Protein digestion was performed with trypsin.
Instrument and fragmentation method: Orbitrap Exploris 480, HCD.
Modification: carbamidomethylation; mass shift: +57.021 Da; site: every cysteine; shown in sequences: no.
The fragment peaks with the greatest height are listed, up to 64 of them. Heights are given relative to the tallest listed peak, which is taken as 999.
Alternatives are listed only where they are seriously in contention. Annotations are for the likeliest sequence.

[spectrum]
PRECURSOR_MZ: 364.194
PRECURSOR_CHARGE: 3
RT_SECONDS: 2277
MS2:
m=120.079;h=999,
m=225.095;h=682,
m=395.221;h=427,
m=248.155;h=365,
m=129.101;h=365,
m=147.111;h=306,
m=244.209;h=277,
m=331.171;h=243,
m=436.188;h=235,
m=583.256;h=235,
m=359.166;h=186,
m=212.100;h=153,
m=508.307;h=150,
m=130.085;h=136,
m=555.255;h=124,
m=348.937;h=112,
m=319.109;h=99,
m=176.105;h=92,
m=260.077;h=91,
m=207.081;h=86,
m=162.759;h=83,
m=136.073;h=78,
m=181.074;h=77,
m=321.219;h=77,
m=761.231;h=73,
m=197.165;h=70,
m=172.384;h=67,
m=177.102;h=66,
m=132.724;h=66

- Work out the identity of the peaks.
  m/z 147.111: y1
m/z 248.155: y2
m/z 395.221: y3
m/z 508.307: y4
m/z 225.095: b2
m/z 436.188: b5
m/z 583.256: b6
m/z 129.101: y1-H2O
m/z 130.085: y1-NH3
m/z 212.100: int PGG
m/z 359.166: int PGGF
m/z 120.079: F immonium

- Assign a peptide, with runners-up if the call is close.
    SHPGGFLFTK, probability 0.99